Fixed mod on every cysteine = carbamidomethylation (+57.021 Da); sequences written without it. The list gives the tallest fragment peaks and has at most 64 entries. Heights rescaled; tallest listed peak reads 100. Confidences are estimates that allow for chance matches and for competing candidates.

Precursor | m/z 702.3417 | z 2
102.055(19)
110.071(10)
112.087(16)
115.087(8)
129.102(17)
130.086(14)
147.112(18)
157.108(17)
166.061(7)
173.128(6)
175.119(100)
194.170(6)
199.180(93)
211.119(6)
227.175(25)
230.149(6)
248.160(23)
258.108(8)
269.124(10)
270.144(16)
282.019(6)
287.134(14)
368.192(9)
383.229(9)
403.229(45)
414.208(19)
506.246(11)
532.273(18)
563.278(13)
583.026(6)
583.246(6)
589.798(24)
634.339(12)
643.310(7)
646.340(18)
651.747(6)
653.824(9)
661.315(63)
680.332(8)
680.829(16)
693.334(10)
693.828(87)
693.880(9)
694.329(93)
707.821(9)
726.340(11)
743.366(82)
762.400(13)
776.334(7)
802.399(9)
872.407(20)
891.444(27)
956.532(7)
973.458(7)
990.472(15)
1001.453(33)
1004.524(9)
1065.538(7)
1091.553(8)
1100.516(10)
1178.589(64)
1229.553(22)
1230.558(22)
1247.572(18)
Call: RAGELTDEEVER (confidence 99%)
Calculated mass: 1402.6688 Da; Precursor mass error: +0.0 ppm; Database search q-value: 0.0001; Protein's organism: Sparus aurata; Precursor neutral mass: 1402.669 Da; Stretches of unproven order: A2-E4, L5-T6
Annotation: 175.119 y1, 694.329 parent-NH3 2+ isotope, 693.828 parent-NH3 2+, 743.366 b7, 661.315 y5, 403.229 y3, 1001.453 b9, 1230.558 b11 isotope, 1229.553 b11, 872.407 b8, 102.055 imm. E, 414.208 b4, 532.273 y4, 1247.572 y11, 157.108 y1-H2O, 112.087 imm. R-NH3, 990.472 y8, 287.134 y2-NH3, 726.340 b7-NH3, 1100.516 b10, 693.334 parent-H2O 2+, 258.108 int AGE, 973.458 a9, 776.334 y6, 643.310 y5-H2O, 211.119 b2-NH3

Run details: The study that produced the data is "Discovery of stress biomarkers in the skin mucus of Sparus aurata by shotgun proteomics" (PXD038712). Organism: Sparus aurata. Sample conditions: material: skin mucus; treatment: hypoxia. Digest: trypsin. The spectra were recorded on Q Exactive.